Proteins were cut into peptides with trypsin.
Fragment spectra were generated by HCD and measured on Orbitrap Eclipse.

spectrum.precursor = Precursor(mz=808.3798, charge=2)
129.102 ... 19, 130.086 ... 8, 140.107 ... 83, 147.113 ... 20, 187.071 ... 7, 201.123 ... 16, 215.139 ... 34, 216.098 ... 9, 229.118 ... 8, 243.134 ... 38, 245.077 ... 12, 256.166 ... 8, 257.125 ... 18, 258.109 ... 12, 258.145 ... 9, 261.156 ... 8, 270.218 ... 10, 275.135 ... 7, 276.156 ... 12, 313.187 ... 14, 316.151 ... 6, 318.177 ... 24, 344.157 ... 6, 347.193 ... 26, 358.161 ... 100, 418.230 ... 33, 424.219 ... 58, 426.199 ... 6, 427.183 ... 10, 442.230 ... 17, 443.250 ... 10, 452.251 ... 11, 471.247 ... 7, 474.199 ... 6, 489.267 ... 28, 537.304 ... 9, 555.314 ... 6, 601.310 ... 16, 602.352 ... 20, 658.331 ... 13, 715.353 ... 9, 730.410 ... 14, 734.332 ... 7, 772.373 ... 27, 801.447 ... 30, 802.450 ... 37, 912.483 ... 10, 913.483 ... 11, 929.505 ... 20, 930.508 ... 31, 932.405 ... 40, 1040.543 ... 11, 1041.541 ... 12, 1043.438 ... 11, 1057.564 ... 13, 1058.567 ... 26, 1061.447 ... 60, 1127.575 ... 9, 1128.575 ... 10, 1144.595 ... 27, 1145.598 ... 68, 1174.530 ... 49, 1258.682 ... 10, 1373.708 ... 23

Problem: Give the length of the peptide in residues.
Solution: Peptide length = 15 residues.

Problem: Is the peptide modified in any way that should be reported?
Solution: Yes, report propionylation on K4 and carbamidomethylation on C7.

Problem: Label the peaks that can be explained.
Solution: y1-18 at 129.102, y1-17 at 130.086, y1 at 147.113, b2 at 187.071, b3 at 258.109, y2 at 261.156, internal-GAK(+56.03) at 313.187, y3 at 318.177, b4-18 at 424.219, b4 at 442.230, b5-18 at 537.304, b5 at 555.314, y5 at 601.310, y6 at 658.331, y7 at 715.353, y8 at 772.373, y9 at 932.405, y10-18 at 1043.438, y10 at 1061.447, y11 at 1174.530

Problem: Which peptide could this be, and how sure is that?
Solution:
#1 EGAK(+56.03)LEC(+57.02)GGGPWGNK (fairly confident, 90%)

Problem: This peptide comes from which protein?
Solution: Aldehyde dehydrogenase 1A1 (ALDH1A1, P00352, Homo sapiens), residues 364 to 378.